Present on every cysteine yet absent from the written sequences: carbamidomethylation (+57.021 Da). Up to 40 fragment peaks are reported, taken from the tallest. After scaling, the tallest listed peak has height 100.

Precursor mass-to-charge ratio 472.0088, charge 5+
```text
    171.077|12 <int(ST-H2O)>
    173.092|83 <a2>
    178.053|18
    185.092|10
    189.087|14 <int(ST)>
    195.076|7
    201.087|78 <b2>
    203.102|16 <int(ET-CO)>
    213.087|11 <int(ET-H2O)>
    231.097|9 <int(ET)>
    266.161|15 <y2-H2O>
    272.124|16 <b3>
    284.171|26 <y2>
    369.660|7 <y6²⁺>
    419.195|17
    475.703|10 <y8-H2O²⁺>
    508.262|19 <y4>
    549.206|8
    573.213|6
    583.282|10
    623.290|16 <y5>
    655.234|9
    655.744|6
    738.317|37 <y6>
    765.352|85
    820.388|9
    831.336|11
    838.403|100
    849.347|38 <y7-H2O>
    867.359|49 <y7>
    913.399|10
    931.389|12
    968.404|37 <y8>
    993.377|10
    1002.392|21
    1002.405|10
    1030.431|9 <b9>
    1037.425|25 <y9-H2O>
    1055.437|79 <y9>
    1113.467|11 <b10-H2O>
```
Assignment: AEAEENEKETAVSTEDDSHHK
Probability correct: 0.99
PTMs: none | Cleavages seen: 10 of 20 | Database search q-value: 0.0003 | From protein: SPARC-like protein 1 (SPARCL1, Q14515) | Protein's organism: Homo sapiens | Order not fixed by the main ion series: A1-E2, E4-E9, T10-V12, S18-H19, H20-K21

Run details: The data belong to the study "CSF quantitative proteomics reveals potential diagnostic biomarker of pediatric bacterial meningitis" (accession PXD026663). Origin (species): Homo sapiens. Conditions of this sample: material: cerebrospinal fluid. The digestion used trypsin. Run on Q Exactive. Fragment peaks have been charge-reduced to 1+ wherever their charge could be determined.